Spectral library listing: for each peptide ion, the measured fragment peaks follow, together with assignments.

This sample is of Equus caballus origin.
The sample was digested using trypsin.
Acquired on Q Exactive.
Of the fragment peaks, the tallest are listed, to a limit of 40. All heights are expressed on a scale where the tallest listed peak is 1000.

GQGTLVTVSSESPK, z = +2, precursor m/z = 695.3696
#1 101.071(145) = imm(Q)
#2 129.066(394)
#3 129.103(247) = y(1)-H2O
#4 130.087(125) = y(1)-NH3
#5 141.066(305) = internal GT-H2O
#6 143.118(864)
#7 147.113(298) = y(1)
#8 152.034(316)
#9 159.076(136) = internal GT
#10 169.061(802) = b(2)-NH3
#11 173.128(134) = internal VT-CO
#12 186.087(915) = b(2)
#13 188.139(187)
#14 201.124(196) = internal VT
#15 215.139(135) = internal TL
#16 226.082(166) = b(3)-NH3
#17 226.155(371) = y(2)-H2O
#18 243.109(259) = b(3)
#19 244.166(959) = y(2)
#20 254.150(623) = internal GTL-H2O
#21 269.124(131)
#22 272.161(153) = internal GTL
#23 281.124(179)
#24 299.135(127)
#25 304.114(126) = internal SSE
#26 309.120(444)
#27 326.147(155) = b(4)-H2O
#28 331.198(739) = y(3)
#29 344.157(108) = b(4)
#30 355.199(138)
#31 394.209(277)
#32 422.204(230)
#33 460.241(146) = y(4)
#34 547.273(250) = y(5)
#35 634.304(666) = y(6)
#36 733.373(267) = y(7)
#37 834.420(1000) = y(8)
#38 933.488(693) = y(9)
#39 1046.572(232) = y(10)
#40 1204.644(240) = y(12)
Reliability: high

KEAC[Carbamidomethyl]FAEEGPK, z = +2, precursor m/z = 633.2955
#1 101.108(72) = a(1)
#2 102.055(66) = imm(E)
#3 120.081(56) = imm(F)
#4 127.087(83) = internal GP-CO
#5 129.102(1000) = y(1)-H2O
#6 130.087(59) = y(1)-NH3
#7 133.043(79) = imm(C(cam))
#8 147.113(128) = y(1)
#9 155.081(65) = internal GP
#10 213.124(86)
#11 226.155(101) = y(2)-H2O
#12 232.075(89) = internal AC[Carbamidomethyl]
#13 240.134(179) = b(2)-H2O
#14 241.118(50) = b(2)-NH3
#15 244.166(215) = y(2)
#16 258.145(101) = b(2)
#17 301.187(602) = y(3)
#18 308.106(49) = internal C[Carbamidomethyl]F
#19 329.182(56) = b(3)
#20 343.107(57) = internal EAC[Carbamidomethyl]-H2O
#21 361.118(60) = internal EAC[Carbamidomethyl]
#22 379.144(109) = internal AC[Carbamidomethyl]F
#23 412.220(100) = y(4)-H2O
#24 430.230(234) = y(4)
#25 450.180(50) = internal AC[Carbamidomethyl]FA
#26 490.176(49)
#27 508.186(52) = internal EAC[Carbamidomethyl]F
#28 559.272(134) = y(5)
#29 630.311(129) = y(6)
#30 777.377(123) = y(7)
#31 937.405(132) = y(8)
#32 1008.445(293) = y(9)
#33 1137.488(233) = y(10)
Reliability: very high

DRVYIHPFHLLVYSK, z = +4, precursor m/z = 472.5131
#1 110.072(1000) = imm(H)
#2 120.081(26) = imm(F)
#3 129.102(189) = y(1)-H2O
#4 130.086(117) = y(1)-NH3
#5 136.076(271) = imm(Y)
#6 147.113(131) = y(1)
#7 163.111(29)
#8 185.165(33) = internal LV-CO
#9 213.160(36) = internal LV
#10 216.134(54) = y(2)-H2O
#11 217.134(76)
#12 223.155(26) = internal IH-CO
#13 234.145(215) = y(2)
#14 235.144(53) = internal VY-CO
#15 251.150(38) = internal IH
#16 255.109(41) = b(2)-NH3
#17 263.139(28) = internal VY
#18 272.135(38) = b(2)
#19 354.194(37)
#20 378.925(34)
#21 379.870(28)
#22 382.187(56) = internal HPF
#23 392.708(70) = b(6)^2
#24 397.208(124) = y(3)
#25 496.276(59) = y(4)
#26 500.772(87)
#27 506.273(40) = a(4)
#28 514.769(59) = b(8)^2
#29 534.267(80) = b(4)
#30 569.301(96)
#31 583.298(130) = b(9)^2
#32 609.360(51) = y(5)
#33 619.356(118) = a(5)
#34 639.840(38) = b(10)^2
#35 640.343(54) = b(10)^2+i
#36 647.351(135) = b(5)
#37 756.413(35) = a(6)
#38 784.410(171) = b(6)
#39 1000.537(38) = a(8)
#40 1028.528(58) = b(8)
Reliability: very high